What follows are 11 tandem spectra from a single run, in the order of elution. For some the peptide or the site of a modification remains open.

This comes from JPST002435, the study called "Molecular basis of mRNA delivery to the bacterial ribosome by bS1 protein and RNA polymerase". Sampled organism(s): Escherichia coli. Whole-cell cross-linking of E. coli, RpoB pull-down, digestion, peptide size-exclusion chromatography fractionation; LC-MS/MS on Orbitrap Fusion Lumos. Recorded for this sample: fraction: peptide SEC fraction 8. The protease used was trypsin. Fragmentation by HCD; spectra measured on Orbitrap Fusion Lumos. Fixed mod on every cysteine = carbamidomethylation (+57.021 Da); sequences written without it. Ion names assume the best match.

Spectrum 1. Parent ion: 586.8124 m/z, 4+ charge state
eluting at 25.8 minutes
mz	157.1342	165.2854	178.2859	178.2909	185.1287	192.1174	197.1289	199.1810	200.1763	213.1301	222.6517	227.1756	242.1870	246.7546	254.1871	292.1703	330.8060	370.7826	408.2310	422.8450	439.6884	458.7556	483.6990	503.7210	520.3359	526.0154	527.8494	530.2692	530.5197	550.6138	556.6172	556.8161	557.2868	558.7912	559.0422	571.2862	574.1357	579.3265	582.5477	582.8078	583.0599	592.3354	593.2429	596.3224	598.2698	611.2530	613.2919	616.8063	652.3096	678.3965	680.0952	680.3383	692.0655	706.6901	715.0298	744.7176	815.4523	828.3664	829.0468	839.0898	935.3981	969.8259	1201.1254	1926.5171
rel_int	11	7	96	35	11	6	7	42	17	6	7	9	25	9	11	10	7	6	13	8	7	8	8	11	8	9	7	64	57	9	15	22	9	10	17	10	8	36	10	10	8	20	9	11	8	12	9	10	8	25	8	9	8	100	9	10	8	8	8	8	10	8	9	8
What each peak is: 579.3265 is y5 | 678.3965 is y6 +V | 815.4523 is y7 +H | 408.2310 is y7++ | 458.7556 is y8++ +T | 556.8161 is y10++ +PV | 592.3354 is y11++ +A | 706.6901 is y19+++ | 530.2692 is y19++++ | 227.1756 is b2 +LI | 520.3359 is b4 +HR | 616.8063 is b11++ | 199.1810 is a2 | 530.5197 is y19++++ M+1
Possible sequences:
* LIHRPGENEDAPVTHVYAVAR: 90%
Theoretical neutral mass: 2343.2084 Da
Error: +5.2 ppm
Intensity explained: 42%
Cleavages seen: 8 of 20
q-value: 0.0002
Protein match: Protein RecT (recT, P33228)
Location: 158-178
Neutral mass: 2343.220 Da
Stretches of unproven order: H3-R4, P5-D10, P12-V13, Y17-R21

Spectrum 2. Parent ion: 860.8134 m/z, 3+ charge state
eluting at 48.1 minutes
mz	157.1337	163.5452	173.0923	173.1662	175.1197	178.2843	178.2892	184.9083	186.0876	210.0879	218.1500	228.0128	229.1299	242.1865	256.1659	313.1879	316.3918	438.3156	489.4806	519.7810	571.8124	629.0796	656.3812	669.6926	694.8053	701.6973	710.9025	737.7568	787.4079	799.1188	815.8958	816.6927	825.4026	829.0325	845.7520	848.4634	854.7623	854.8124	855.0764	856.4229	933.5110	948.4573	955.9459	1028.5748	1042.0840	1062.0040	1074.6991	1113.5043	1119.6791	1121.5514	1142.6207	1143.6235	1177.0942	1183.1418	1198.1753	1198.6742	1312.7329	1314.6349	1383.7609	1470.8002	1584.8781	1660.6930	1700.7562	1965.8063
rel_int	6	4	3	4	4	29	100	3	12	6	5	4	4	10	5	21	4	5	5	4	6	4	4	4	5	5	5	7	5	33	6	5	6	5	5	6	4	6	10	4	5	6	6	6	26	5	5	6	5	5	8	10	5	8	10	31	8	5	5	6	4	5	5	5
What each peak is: 218.1500 is y2 +AK | 1028.5748 is y10 | 1142.6207 is y11 +N | 571.8124 is y11++ | 1312.7329 is y13 +GI | 1383.7609 is y14 +A | 1470.8002 is y15 +S | 1042.0840 is y21++ | 1198.1753 is y24++ +PSK | 799.1188 is y24+++ | 186.0876 is b2 +GQ | 710.9025 is b15-H2O++ | 854.8124 is prec-H2O+++ | 1143.6235 is y11 M+1
Possible sequences:
* GQPSKPFVGVLSAGINAASPNKELAK: 90%
Theoretical neutral mass: 2579.4071 Da
Error: +4.4 ppm
Intensity explained: 26%
Cleavages seen: 8 of 25
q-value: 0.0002
Protein match: Maltose/maltodextrin-binding periplasmic protein (malE, P0AEY0)
Location: 278-303
Neutral mass: 2579.418 Da
Stretches of unproven order: G1-Q2, P3-K5, P6-L11, G14-I15, A17-L24, A25-K26

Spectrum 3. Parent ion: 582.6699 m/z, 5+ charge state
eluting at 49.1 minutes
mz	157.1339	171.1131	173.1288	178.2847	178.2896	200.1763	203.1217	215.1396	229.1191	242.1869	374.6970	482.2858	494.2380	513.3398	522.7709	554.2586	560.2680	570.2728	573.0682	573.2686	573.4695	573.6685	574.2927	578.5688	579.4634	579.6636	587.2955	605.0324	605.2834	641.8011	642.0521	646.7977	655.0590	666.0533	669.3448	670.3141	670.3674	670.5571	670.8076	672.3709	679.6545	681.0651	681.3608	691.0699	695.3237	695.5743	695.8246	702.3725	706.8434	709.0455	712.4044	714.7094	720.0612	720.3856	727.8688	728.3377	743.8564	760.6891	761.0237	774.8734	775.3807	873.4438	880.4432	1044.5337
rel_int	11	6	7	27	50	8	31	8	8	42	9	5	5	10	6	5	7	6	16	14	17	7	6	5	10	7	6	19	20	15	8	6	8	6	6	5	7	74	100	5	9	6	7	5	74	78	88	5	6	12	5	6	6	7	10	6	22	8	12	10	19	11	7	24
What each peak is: 482.2858 is y4 | 374.6970 is y6++ +EH | 774.8734 is y13++ | 679.6545 is y17+++ | 760.6891 is y19+++ +GW | 587.2955 is y10-H2O++ | 203.1217 is a2 | 761.0237 is y19+++ M+1
Possible sequences:
* MVDFHGWMM[+15.9949]PLHYGSQIDEHHAVR: 25%
* MVDFHGWM[+15.9949]MPLHYGSQIDEHHAVR: 25%
* M[+15.9949]VDFHGWMMPLHYGSQIDEHHAVR: 5%
Too few site-determining ions to place the modification firmly.
Neutral mass: 2908.313 Da

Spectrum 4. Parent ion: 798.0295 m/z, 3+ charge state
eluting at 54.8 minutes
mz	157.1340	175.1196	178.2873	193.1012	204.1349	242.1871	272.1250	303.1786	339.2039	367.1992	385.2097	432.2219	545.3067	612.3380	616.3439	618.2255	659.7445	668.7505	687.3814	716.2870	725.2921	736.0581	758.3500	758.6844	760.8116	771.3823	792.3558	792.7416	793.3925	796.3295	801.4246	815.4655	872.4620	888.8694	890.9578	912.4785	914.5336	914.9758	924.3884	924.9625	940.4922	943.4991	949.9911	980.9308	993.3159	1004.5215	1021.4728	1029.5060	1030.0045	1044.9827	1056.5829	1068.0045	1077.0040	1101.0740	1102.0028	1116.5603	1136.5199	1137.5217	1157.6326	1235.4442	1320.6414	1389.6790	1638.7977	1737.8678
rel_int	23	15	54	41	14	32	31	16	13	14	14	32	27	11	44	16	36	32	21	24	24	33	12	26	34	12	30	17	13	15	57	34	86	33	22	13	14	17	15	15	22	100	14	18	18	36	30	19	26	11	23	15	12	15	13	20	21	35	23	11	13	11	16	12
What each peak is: 175.1196 is y1 +R | 303.1786 is y2 +Q | 432.2219 is y3 +E | 545.3067 is y4 +I | 616.3439 is y5 +A | 687.3814 is y6 +A | 801.4246 is y7 +N | 872.4620 is y8 +A | 943.4991 is y9 +A | 1056.5829 is y10 +I | 1157.6326 is y11 +T | 993.3159 is b8 | 1235.4442 is b10 +LE | 618.2255 is b10++ | 668.7505 is b11++ +T | 725.2921 is b12++ +I | 760.8116 is b13++ +A | 796.3295 is b14++ +A | 888.8694 is b16++ +NA | 924.3884 is b17++ +A | 980.9308 is b18++ +I | 659.7445 is b11-H2O++ | 716.2870 is b12-H2O++ | 792.3558 is prec-NH3+++ | 385.2097 is internal AAIE
Possible sequences:
* CHCGNFGCLETIAANAAIEQR: 99%
Theoretical neutral mass: 2391.0518 Da
Error: +6.2 ppm
Intensity explained: 49%
Cleavages seen: 12 of 20
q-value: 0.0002
Protein match: N-acetylglucosamine repressor (nagC, P0AF22)
Location: 257-277
Neutral mass: 2391.067 Da
Stretches of unproven order: C1-C8, L9-E10

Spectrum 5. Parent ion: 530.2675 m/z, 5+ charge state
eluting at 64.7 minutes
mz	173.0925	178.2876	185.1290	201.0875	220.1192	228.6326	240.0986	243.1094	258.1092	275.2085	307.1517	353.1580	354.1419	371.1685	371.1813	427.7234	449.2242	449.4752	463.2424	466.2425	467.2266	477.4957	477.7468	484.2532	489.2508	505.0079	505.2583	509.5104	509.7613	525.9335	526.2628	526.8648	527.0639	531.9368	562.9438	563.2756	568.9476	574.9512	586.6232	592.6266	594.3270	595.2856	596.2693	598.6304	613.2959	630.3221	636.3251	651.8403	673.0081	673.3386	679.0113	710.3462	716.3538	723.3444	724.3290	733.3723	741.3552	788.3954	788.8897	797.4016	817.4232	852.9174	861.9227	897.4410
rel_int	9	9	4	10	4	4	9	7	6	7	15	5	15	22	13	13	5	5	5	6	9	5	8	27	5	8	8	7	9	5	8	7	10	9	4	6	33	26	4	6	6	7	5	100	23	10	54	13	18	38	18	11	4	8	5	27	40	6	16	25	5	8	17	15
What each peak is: 275.2085 is y2 +KK | 817.4232 is y6 | 594.3270 is y9++ +ELK | 651.8403 is y10++ +D | 733.3723 is y11++ +Y | 489.2508 is y11+++ | 797.4016 is y12++ +Q | 531.9368 is y12+++ | 861.9227 is y13++ +E | 574.9512 is y13+++ | 897.4410 is y14++ +A | 598.6304 is y14+++ | 636.3251 is y15+++ +L | 679.0113 is y16+++ +Q | 243.1094 is b2 +QN | 371.1685 is b3 +Q | 484.2532 is b4 +L | 613.2959 is b5 +E | 741.3552 is b6 +Q | 788.3954 is y12-H2O++ | 788.8897 is y12-NH3++ | 852.9174 is y13-H2O++ | 353.1580 is b3-H2O | 354.1419 is b3-NH3 | 466.2425 is b4-H2O | 467.2266 is b4-NH3 | 595.2856 is b5-H2O | 596.2693 is b5-NH3 | 723.3444 is b6-H2O | 724.3290 is b6-NH3 | 526.8648 is prec-NH3^5 | 173.0925 is internal AE-CO | 185.1290 is internal LA | 201.0875 is internal AE | 240.0986 is internal EQ-H2O | 258.1092 is internal EQ | 527.0639 is prec-NH3^5 M+1
Possible sequences:
* QNQLEQLAEQYDELKHEFEKK: 99%
Theoretical neutral mass: 2646.2926 Da
Error: +3.2 ppm
Intensity explained: 69%
Cleavages seen: 13 of 20
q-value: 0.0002
Protein match: DNA-directed RNA polymerase subunit beta (rpoB, P0A8V4)
Location: 1008-1028
Neutral mass: 2646.301 Da
Stretches of unproven order: Q1-N2, E13-K15, H16-E19

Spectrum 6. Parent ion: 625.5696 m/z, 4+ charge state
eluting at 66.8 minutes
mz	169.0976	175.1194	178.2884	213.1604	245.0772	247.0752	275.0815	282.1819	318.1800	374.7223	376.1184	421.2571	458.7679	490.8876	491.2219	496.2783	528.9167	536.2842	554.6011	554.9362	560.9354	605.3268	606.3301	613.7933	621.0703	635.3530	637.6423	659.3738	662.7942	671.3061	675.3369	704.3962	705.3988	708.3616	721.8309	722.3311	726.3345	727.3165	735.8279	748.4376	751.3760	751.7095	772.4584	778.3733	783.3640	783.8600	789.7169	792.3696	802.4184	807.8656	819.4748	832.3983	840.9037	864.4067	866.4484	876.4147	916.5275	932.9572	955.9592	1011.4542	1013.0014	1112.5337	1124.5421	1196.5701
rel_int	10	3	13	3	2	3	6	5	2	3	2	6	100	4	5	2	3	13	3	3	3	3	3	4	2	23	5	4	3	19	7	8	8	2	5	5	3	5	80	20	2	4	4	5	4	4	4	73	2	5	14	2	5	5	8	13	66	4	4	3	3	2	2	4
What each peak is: 175.1194 is y1 +R | 421.2571 is y3 +VF | 536.2842 is y4 +D | 635.3530 is y5 +V | 318.1800 is y5++ | 748.4376 is y6 +I | 374.7223 is y6++ | 819.4748 is y7 +A | 916.5275 is y8 +P | 458.7679 is y8++ | 275.0815 is b2 +NC | 1112.5337 is b10 | 613.7933 is b11++ +N | 671.3061 is b12++ +D | 735.8279 is b13++ +E | 490.8876 is b13+++ | 792.3696 is b14++ +I | 840.9037 is b15++ +P | 560.9354 is b15+++ | 876.4147 is b16++ +A | 932.9572 is b17++ +I | 662.7942 is b12-NH3++ | 727.3165 is b13-NH3++ | 783.3640 is b14-H2O++ | 783.8600 is b14-NH3++ | 621.0703 is prec-H2O++++ | 169.0976 is internal PA | 213.1604 is internal IV | 245.0772 is internal DE | 282.1819 is internal IPA | 496.2783 is internal PAIVD | 491.2219 is b13+++ M+1
Possible sequences:
* NCGKPLHSAFNDEIPAIVDVFR: 99%
Theoretical neutral mass: 2498.2376 Da
Error: +4.7 ppm
Intensity explained: 79%
Cleavages seen: 12 of 21
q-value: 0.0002
Protein match: Gamma-aminobutyraldehyde dehydrogenase (patD, Q8X9W5)
Location: 88-109
Neutral mass: 2498.249 Da
Stretches of unproven order: N1-C2, G3-F10, V20-F21

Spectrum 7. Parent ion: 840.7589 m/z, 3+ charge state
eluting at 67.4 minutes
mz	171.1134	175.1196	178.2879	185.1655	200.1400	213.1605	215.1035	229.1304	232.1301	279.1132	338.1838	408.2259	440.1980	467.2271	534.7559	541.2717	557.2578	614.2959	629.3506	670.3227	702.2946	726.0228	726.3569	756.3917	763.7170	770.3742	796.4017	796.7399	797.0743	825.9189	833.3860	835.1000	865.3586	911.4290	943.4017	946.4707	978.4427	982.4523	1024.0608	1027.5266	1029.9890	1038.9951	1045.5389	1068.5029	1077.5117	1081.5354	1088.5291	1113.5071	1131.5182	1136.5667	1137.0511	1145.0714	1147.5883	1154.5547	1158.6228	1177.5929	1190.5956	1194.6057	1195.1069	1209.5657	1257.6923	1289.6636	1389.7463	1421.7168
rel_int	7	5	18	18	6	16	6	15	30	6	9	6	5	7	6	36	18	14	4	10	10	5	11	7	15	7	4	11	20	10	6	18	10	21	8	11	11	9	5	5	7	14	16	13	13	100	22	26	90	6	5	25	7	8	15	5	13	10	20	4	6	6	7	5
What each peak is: 825.9189 is y15++
Possible sequences:
* [-17.0265]-QVGM[+15.9949]ATLAVPIHNAEEAFNPNAVK: 60%
Neutral mass: 2519.255 Da

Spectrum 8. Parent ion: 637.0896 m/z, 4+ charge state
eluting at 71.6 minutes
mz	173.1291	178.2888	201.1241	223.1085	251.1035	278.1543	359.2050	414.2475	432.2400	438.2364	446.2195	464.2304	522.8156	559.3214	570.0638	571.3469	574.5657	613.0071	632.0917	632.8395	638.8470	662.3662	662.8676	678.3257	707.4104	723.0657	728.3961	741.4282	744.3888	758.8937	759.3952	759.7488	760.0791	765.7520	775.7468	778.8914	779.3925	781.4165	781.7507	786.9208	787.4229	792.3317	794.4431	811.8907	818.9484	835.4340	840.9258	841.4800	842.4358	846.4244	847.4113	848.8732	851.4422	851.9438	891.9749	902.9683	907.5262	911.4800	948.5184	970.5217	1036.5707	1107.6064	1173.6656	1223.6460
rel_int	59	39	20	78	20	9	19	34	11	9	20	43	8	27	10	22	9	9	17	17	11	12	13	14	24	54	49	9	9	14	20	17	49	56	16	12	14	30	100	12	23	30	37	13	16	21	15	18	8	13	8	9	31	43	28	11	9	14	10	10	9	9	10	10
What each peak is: 571.3469 is y5 | 778.8914 is y13++ | 835.4340 is y14++ +I | 891.9749 is y15++ +L | 948.5184 is y16++ +I | 723.0657 is y19+++ +GTL | 765.7520 is y20+++ +Q | 574.5657 is y20++++ | 251.1035 is b2 +SY | 223.1085 is a2 | 632.8395 is prec-NH3++++ | 779.3925 is y13++ M+1
Possible sequences:
* SYQGTLILISHDRDFLDPIVDK: 90%
Theoretical neutral mass: 2544.3224 Da
Error: +2.7 ppm
Intensity explained: 24%
Cleavages seen: 7 of 21
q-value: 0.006
Protein match: Probable ATP-binding protein YheS (yheS, P63390)
Location: 194-215
Neutral mass: 2544.329 Da
Stretches of unproven order: S1-Y2, G4-L6, S10-D17, P18-K22

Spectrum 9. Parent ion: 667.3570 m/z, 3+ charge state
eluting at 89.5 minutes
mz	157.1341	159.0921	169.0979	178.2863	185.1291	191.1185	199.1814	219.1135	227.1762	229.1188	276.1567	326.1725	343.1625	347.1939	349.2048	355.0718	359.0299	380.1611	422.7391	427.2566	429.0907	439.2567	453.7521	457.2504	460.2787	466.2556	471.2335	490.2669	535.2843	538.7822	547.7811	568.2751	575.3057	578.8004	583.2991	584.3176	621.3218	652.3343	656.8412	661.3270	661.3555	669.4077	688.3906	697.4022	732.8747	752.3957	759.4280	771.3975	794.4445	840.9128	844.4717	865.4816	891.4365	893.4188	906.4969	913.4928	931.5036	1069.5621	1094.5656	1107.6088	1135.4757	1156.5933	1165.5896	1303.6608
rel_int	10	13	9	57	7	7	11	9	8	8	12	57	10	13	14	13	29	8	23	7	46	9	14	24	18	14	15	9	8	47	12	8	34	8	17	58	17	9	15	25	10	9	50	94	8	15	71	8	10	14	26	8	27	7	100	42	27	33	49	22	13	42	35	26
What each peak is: 276.1567 is y2 +EK | 347.1939 is y3 +A | 460.2787 is y4 +L | 575.3057 is y5 +D | 688.3906 is y6 +L | 759.4280 is y7 +A | 906.4969 is y8 +F | 453.7521 is y8++ | 1069.5621 is y9 +Y | 535.2843 is y9++ | 1156.5933 is y10 +S | 578.8004 is y10++ | 1303.6608 is y11 +F | 652.3343 is y11++ | 471.2335 is b5 | 584.3176 is b6 +L | 697.4022 is b7 +I | 349.2048 is b7++ | 844.4717 is b8 +F | 422.7391 is b8++ | 931.5036 is b9 +S | 466.2556 is b9++ | 1094.5656 is b10 +Y | 621.3218 is b11++ +F | 656.8412 is b12++ +A | 913.4928 is b9-H2O | 457.2504 is b9-H2O++ | 538.7822 is b10-H2O++ | 669.4077 is a7 | 661.3555 is prec-H2O+++ | 157.1341 is internal AL-CO | 185.1291 is internal AL | 191.1185 is internal FA-CO | 199.1814 is internal LI-CO | 219.1135 is internal FA | 227.1762 is internal LI | 229.1188 is internal DL
Possible sequences:
* RAGADLIFSYFALDLAEK: 99%
Theoretical neutral mass: 1999.0415 Da
Error: +3.8 ppm
Intensity explained: 66%
Cleavages seen: 12 of 17
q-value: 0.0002
Protein match: Delta-aminolevulinic acid dehydratase (hemB, P0ACB2)
Location: 303-320
Neutral mass: 1999.049 Da
Stretches of unproven order: R1-D5, E17-K18

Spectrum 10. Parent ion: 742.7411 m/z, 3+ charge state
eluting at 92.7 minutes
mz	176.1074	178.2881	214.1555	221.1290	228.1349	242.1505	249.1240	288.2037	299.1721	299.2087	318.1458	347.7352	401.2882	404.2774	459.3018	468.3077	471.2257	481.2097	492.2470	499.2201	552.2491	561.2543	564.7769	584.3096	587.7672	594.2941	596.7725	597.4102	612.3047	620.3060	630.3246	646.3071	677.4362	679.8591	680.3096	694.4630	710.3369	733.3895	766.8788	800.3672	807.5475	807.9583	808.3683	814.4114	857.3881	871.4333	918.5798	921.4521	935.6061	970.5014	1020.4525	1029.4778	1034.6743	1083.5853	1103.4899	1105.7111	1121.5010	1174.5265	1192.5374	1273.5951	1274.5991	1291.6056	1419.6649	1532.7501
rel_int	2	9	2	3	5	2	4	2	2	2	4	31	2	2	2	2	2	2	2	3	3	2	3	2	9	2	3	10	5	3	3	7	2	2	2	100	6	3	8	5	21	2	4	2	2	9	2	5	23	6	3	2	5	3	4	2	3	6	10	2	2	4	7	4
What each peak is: 288.2037 is y2 +LR | 401.2882 is y3 +I | 597.4102 is y5 +PV | 299.2087 is y5++ | 694.4630 is y6 +P | 347.7352 is y6++ | 807.5475 is y7 +L | 404.2774 is y7++ | 935.6061 is y8 +Q | 468.3077 is y8++ | 1034.6743 is y9 +V | 1105.7111 is y10 +A | 807.9583 is y15++ | 249.1240 is b2 +FT | 499.2201 is b4 +SY | 612.3047 is b5 +I | 800.3672 is b7 +GM | 857.3881 is b8 +G | 1020.4525 is b9 +Y | 1121.5010 is b10 +T | 1192.5374 is b11 +A | 1291.6056 is b12 +V | 1419.6649 is b13 +Q | 1532.7501 is b14 +L | 677.4362 is y6-NH3 | 918.5798 is y8-NH3 | 318.1458 is b3-H2O | 481.2097 is b4-H2O | 594.2941 is b5-H2O | 1103.4899 is b10-H2O | 1174.5265 is b11-H2O | 1273.5951 is b12-H2O | 221.1290 is a2 | 471.2257 is a4 | 584.3096 is a5 | 214.1555 is internal QL-CO | 228.1349 is internal VQ | 242.1505 is internal QL | 299.1721 is internal AVQ | 1274.5991 is b12-H2O M+1
Possible sequences:
* FTSYIGMGYTAVQLPPVILR: 99%
Theoretical neutral mass: 2225.1918 Da
Error: +4.3 ppm
Intensity explained: 75%
Cleavages seen: 14 of 19
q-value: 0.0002
Protein match: Glycine dehydrogenase (decarboxylating) (gcvP, Q8XD33)
Location: 81-100
Neutral mass: 2225.201 Da
Stretches of unproven order: F1-T2, S3-Y4, G6-M7, P16-V17, L19-R20
Probably mixed in: ATANAAFGNAASVLVGDFIYTR (3+), giving 814.4114 is y6 | 871.4333 is y7 | 970.5014 is y8 | 1083.5853 is y9

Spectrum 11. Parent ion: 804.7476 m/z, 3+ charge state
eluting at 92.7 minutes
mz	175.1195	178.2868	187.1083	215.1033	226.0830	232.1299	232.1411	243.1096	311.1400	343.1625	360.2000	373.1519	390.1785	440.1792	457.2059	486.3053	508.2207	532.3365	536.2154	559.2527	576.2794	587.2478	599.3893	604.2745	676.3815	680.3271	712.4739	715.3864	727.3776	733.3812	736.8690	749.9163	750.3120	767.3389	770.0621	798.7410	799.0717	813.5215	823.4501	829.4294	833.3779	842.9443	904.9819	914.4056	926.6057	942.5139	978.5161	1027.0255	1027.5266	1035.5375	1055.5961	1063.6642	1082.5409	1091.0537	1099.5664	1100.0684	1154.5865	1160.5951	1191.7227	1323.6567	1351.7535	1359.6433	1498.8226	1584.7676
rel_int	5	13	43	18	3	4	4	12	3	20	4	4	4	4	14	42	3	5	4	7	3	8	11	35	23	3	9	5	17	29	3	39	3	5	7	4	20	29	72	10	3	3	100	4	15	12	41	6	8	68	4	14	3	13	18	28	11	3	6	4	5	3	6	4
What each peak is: 175.1195 is y1 +R | 486.3053 is y4 +PTL | 599.3893 is y5 +I | 712.4739 is y6 +L | 813.5215 is y7 +T | 926.6057 is y8 +I | 1063.6642 is y9 +H | 532.3365 is y9++ | 1191.7227 is y10 +Q | 1351.7535 is y11 +C | 676.3815 is y11++ | 1498.8226 is y12 +F | 749.9163 is y12++ | 823.4501 is y13++ +F | 904.9819 is y14++ +Y | 978.5161 is y15++ +F | 1035.5375 is y16++ +N | 1099.5664 is y17++ +Q | 733.3812 is y17+++ | 215.1033 is b2 +DV | 343.1625 is b3 +Q | 457.2059 is b4 +N | 604.2745 is b5 +F | 767.3389 is b6 +Y | 914.4056 is b7 +F | 1027.0255 is y16-NH3++ | 1091.0537 is y17-NH3++ | 440.1792 is b4-NH3 | 587.2478 is b5-NH3 | 750.3120 is b6-NH3 | 187.1083 is a2 | 576.2794 is a5 | 798.7410 is prec-H2O+++ | 799.0717 is prec-NH3+++ | 243.1096 is internal QN | 311.1400 is internal FY | 390.1785 is internal QNF | 1027.5266 is y16-NH3++ M+1 | 1100.0684 is y17++ M+1
Possible sequences:
* DVQNFYFFCQHITLIPTLR: 99%
Theoretical neutral mass: 2411.2096 Da
Error: +4.7 ppm
Intensity explained: 85%
Cleavages seen: 15 of 18
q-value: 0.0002
Protein match: Hydrogenase maturation factor HypD (hypD, P24192)
Location: 165-183
Neutral mass: 2411.221 Da
Stretches of unproven order: D1-V2, P16-L18
Probably mixed in: EISLSEAPNFAEAIINNQIQGR (3+), giving 232.1411 is y2 | 360.2000 is y3 | 715.3864 is y6 | 829.4294 is y7 | 942.5139 is y8 | 1055.5961 is y9 | 1359.6433 is b13